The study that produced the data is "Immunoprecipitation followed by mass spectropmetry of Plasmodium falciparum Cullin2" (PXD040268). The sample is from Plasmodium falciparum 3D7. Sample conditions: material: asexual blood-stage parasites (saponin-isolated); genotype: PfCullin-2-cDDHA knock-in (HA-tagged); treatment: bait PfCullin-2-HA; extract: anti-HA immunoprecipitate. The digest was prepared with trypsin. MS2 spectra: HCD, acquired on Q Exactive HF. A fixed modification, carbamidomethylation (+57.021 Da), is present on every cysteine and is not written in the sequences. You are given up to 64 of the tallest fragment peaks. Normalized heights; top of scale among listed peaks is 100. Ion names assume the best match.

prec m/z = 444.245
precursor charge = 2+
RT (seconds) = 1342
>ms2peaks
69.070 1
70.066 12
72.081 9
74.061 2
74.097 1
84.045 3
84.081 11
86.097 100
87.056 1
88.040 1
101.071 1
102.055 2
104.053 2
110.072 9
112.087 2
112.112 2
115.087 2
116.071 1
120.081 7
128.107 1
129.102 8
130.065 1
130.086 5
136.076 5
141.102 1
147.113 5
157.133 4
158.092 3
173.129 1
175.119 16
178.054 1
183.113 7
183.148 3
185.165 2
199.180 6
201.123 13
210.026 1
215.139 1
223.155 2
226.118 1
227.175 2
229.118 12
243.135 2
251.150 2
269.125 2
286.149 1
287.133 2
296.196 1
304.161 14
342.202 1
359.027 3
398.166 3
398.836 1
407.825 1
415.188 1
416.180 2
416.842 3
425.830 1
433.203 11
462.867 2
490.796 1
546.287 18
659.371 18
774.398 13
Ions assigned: 84.045 is imm E-18, 86.097 is imm L/I, 88.040 is imm D, 102.055 is imm E, 112.087 is imm R-17, 158.092 is y1-17, 175.119 is y1, 199.180 is II-28 internal, 201.123 is a2, 215.139 is IE-28 internal, 227.175 is II internal, 229.118 is b2, 243.135 is IE internal, 286.149 is y2-18, 287.133 is y2-17, 304.161 is y2, 342.202 is b3, 415.188 is y3-18, 416.180 is y3-17, 433.203 is y3, 546.287 is y4, 659.371 is y5, 774.398 is y6
Match: LDIIEER
Estimated confidence: 0.40
Other contenders: IDLIEER, probability 0.40; VELLEER, probability 0.15
Measured neutral mass: 886.475 Da